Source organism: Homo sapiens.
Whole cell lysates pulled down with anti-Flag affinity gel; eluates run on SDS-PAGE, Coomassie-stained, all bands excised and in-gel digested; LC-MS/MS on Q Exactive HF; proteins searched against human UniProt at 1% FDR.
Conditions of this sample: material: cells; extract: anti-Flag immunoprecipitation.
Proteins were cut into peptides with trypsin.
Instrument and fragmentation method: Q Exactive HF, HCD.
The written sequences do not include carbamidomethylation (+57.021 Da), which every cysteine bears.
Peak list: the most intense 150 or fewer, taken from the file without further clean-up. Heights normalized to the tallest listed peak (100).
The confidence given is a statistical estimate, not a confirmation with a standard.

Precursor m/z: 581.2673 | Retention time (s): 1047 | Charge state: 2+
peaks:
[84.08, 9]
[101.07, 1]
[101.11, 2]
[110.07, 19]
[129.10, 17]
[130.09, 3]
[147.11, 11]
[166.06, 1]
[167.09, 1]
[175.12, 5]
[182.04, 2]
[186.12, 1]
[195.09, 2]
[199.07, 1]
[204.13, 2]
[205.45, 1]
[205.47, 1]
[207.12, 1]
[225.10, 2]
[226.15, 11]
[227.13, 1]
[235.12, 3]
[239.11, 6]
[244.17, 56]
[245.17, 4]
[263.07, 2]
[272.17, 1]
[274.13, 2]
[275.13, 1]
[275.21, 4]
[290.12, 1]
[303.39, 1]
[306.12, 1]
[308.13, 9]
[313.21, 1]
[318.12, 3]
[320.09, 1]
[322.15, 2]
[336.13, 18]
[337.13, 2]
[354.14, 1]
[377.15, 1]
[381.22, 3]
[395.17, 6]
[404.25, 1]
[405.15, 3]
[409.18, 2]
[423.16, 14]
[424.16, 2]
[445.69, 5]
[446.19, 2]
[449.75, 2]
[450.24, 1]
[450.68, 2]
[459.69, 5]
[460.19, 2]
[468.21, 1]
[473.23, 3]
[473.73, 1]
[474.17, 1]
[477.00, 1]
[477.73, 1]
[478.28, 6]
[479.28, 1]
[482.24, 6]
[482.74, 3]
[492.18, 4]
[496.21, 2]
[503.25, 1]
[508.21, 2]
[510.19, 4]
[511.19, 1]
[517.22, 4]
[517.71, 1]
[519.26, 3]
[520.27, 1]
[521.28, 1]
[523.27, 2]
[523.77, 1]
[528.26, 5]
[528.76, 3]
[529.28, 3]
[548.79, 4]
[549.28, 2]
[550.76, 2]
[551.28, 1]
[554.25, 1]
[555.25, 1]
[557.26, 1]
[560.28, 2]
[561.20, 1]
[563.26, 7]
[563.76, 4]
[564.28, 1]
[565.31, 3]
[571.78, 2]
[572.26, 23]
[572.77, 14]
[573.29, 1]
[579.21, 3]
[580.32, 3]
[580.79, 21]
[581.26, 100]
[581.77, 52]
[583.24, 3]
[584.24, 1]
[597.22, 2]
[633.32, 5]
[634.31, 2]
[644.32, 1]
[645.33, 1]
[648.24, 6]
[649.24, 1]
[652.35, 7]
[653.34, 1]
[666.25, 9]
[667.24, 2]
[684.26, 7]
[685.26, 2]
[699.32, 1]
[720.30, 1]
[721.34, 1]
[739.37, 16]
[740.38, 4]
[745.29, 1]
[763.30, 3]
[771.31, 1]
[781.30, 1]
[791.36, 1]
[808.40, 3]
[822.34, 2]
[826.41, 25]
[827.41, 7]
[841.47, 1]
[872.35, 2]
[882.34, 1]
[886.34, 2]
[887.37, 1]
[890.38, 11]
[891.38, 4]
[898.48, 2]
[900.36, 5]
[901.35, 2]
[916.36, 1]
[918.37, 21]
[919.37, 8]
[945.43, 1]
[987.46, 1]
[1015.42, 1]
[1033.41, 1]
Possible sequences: {"(pyro)-QSHSSSSPHPK": "99%"}
Formula: C48H72N16O18 | Theoretical neutral mass: 1160.5210 Da | Explained intensity: 75% | Bond coverage: 9 of 10 | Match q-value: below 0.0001 | From protein: Serine/arginine repetitive matrix protein 2 (SRRM2, Q9UQ35) | Protein positions: 833-843 | Organism: Homo sapiens | Measured neutral mass: 1160.520 Da | Order not fixed by the main ion series: Q1-S2
Peak annotations: 147.11 y1, 244.17 y2, 381.22 y3, 478.28 y4, 565.31 y5, 652.35 y6, 739.37 y7, 826.41 y8, 482.24 y9++, 199.07 b2, 336.13 b3, 423.16 b4, 510.19 b5, 597.22 b6, 684.26 b7, 781.30 b8, 918.37 b9, 459.69 b9++, 1015.42 b10, 508.21 b10++, 129.10 y1-H2O, 130.09 y1-NH3, 226.15 y2-H2O, 227.13 y2-NH3, 808.40 y8-H2O, 945.43 y9-H2O, 473.23 y9-H2O++, 473.73 y9-NH3++, 182.04 b2-NH3, 318.12 b3-H2O, 405.15 b4-H2O, 492.18 b5-H2O, 579.21 b6-H2O, 666.25 b7-H2O, 667.24 b7-NH3, 763.30 b8-H2O, 900.36 b9-H2O, 901.35 b9-NH3, 450.68 b9-H2O++, 308.13 a3, 395.17 a4, 890.38 a9, 572.26 precursor-H2O++, 581.26 precursor++, 207.12 internal PH-CO, 225.10 internal SH, 235.12 internal PH, 322.15 internal SPH, 84.08 immonium K-NH3, 101.07 immonium Q, 101.11 immonium K, 110.07 immonium H, 245.17 y2 13C, 482.74 y9++ 13C, 572.77 precursor-H2O++ 13C, 581.77 precursor++ 13C, 685.26 b7 13C, 740.38 y7 13C, 827.41 y8 13C, 891.38 a9 13C, 919.37 b9 13C